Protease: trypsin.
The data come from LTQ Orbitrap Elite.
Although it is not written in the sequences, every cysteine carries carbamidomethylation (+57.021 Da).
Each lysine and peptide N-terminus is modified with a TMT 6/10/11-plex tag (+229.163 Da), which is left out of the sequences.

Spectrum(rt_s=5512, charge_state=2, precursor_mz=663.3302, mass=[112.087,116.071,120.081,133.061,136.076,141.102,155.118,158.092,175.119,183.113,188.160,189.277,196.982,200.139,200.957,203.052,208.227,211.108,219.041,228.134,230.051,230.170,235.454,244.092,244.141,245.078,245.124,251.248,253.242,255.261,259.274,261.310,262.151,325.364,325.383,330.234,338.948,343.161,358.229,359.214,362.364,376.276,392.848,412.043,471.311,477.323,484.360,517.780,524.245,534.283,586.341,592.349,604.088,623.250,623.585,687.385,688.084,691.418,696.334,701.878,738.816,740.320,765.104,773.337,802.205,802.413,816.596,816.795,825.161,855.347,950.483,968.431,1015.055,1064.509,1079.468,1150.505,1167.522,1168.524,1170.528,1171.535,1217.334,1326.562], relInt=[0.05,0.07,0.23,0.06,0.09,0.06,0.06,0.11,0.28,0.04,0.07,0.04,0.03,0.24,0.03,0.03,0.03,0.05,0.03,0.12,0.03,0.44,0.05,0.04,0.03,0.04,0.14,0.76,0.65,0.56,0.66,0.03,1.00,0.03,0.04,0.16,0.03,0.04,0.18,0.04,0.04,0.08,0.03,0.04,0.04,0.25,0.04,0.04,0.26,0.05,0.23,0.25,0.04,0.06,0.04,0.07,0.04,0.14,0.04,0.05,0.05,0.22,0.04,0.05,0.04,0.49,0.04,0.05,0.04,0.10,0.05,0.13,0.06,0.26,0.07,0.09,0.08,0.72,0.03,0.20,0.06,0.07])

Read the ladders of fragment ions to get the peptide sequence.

Precursor at m/z 663.3302 and 2+, hence neutral mass 1324.646 Da.

y ions, from the C-terminus, starting at water plus a proton (19.018):
y1 175.119: +156.101 = R
y2 262.151: +87.032 = S
y4 524.245: +262.094 = possibly D + F, or M + M (order not shown)
y6 740.320: +216.075 = possibly D + T, or E + S (order not shown)
y7 855.347: +115.027 = D
y8 968.431: +113.084 = L/I
The whole peptide (MH+) lies 357.22 above the last y ion, matching Q with the terminal +229.16

b ladder as read from the N-terminus, with a proton (1.007) as the base:
b1 358.229: +357.222 = Q with the terminal +229.16
b2 471.311: +113.082 = L/I
b3 586.341: +115.030 = D
b4 687.385: +101.044 = T
b5 802.413: +115.028 = D
b7 1064.509: +262.096 = possibly D + F, or M + M (order not shown)
From the last b ion to the whole peptide (MH+ - H2O): 243.13 = possibly R + S (order not shown)

That gives QLDTD[262.096 Da]SR; these steps do not settle the rest. Mass does not tell L from I, so L stands for either.

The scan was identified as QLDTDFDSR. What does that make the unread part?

FD accounts for the 262.096 gap (calc. 262.095).
The peptide's calculated mass is 1324.646 Da.

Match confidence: 0.99
Interpreted peaks: 262.151 is y2; 802.413 is b5; 230.170 is tag ion; 175.119 is y1; 1064.509 is b7; 524.245 is y4; 586.341 is b3; 120.081 is imm. F; 740.320 is y6; 358.229 is b1; 330.234 is a1; 245.124 is y2-NH3; 968.431 is y8; 158.092 is y1-NH3; 855.347 is y7; 687.385 is b4; 112.087 is imm. R-NH3; 471.311 is b2; 244.141 is y2-H2O